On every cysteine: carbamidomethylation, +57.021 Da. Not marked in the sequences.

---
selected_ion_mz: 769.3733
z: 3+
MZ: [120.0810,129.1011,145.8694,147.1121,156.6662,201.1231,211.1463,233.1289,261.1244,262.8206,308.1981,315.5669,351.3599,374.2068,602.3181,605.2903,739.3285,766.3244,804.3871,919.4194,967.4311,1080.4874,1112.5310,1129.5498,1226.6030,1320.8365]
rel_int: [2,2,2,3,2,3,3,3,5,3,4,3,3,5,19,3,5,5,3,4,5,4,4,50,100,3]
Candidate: SM[+15.9949]MPYLLDLPPLDNNDNTVK
Probability correct: 0.45
Next best: SMM[+15.9949]PYLLDLPPLDNNDNTVK (0.45)
Positional isomers that this scan does not fully resolve.
Protein's organism: Trichoplusia ni; Precursor neutral mass: 2305.098 Da
Peak annotations (first sequence): 1226.6030 y(11)+ | 1129.5498 y(10)+ | 602.3181 int. PYLLD | 261.1244 int. PY | 967.4311 b(8)+ | 374.2068 int. PYL | 919.4194 y(8)+ | 1112.5310 y(10)-NH3+ | 308.1981 int. LPP | 233.1289 int. PY-CO | 804.3871 y(7)+ | 147.1121 y(1)+ | 605.2903 y(11)-NH3++ | 201.1231 int. TV | 211.1463 int. LP | 129.1011 y(1)-H2O+

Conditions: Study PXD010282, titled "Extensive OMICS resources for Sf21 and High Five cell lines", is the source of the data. The study's record names Spodoptera frugiperda and Trichoplusia ni. Proteins were cut into peptides with trypsin. Fragment peaks have been charge-reduced to 1+ wherever their charge could be determined.